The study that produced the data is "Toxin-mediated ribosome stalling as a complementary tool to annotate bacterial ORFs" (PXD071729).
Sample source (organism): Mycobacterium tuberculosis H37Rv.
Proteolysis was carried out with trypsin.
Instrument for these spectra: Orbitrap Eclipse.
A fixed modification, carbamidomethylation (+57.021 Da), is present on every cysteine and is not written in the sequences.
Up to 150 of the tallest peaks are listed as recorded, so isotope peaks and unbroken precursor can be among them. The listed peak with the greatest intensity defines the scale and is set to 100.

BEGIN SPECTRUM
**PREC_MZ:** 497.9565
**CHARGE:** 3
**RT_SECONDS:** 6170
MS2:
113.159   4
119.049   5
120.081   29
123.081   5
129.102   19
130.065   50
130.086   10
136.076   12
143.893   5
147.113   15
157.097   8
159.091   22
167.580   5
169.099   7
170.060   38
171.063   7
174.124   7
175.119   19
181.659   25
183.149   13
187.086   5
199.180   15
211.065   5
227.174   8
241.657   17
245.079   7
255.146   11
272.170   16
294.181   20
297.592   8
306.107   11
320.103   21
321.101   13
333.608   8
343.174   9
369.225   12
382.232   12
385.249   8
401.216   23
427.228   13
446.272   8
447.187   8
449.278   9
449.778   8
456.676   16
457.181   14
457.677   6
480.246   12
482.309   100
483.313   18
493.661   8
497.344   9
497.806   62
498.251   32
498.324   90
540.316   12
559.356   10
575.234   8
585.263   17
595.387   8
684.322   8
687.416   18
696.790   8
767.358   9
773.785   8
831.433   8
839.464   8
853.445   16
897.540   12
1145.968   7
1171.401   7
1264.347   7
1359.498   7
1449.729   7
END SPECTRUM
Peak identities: y4 at 482.31 | y1 at 175.12 | y4 isotope at 483.31 | y4++ at 241.66 | y2 at 272.17 | b4 at 427.23 | b5 at 540.32 | y2-NH3 at 255.15 | y5 at 595.39 | y7 at 839.46 | y3 at 385.25
Best match: LNAQLIDELPLPR
Match probability: 0.99
PTMs: none; Molecular formula: C67H114N18O20; Backbone bonds with an ion: 8 of 12; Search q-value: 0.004; Source protein: NAD-specific glutamate dehydrogenase (gdh, O53203); Protein's organism: Mycobacterium tuberculosis; Residues the ladder does not order: L1-Q4, D7-E8